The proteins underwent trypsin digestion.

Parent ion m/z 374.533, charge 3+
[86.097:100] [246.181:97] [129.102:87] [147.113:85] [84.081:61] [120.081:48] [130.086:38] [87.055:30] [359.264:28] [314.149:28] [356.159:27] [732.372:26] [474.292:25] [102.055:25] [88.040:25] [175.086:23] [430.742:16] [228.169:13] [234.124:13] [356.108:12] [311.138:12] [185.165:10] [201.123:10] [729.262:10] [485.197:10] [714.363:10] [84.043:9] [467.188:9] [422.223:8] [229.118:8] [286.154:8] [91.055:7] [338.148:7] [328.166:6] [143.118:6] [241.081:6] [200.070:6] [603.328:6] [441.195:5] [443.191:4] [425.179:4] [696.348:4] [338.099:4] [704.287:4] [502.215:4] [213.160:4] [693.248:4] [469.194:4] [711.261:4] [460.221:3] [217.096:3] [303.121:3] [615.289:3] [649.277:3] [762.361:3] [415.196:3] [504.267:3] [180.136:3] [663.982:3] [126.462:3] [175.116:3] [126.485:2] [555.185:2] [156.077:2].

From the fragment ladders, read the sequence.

The precursor, m/z 374.533 with charge state 3+, has neutral mass 1120.577 Da.

y fragments, read from the C-terminus, starting with one water and one proton (19.018):
y1 147.113: +128.095 = K
y2 246.181: +99.068 = V
y3 359.264: +113.083 = L/I
y4 474.292: +115.028 = D
y5 603.328: +129.036 = E
y6 732.372: +129.044 = E
Intact peptide (MH+) less the final y ion: 389.21 = residues not identified by this step

These singly charged ions give only part of the sequence: <gap 389.21>EEDLVK. Read L as L or I.

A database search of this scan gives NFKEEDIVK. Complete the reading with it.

NFK weighs 389.206, for the gap of 389.21.
Calculated mass 1120.576 Da; observed 1120.577 Da.

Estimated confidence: confident
Fragment assignments:
ion	m/z
K-17 immonium	84.08
L/I immonium	86.10
a1	87.06
D immonium	88.04
E immonium	102.06
F immonium	120.08
y1-18	129.10
y1-17	130.09
y1	147.11
y3^2	180.14
IV-28 internal	185.17
DI-28 internal	201.12
IV internal	213.16
y2-18	228.17
DI internal	229.12
a2	234.12
y2	246.18
y3	359.26
y7-17^2	422.22
y7^2	430.74
y4	474.29
KEED internal	502.22
y8^2	504.27
y5	603.33
y6-18	714.36
y6	732.37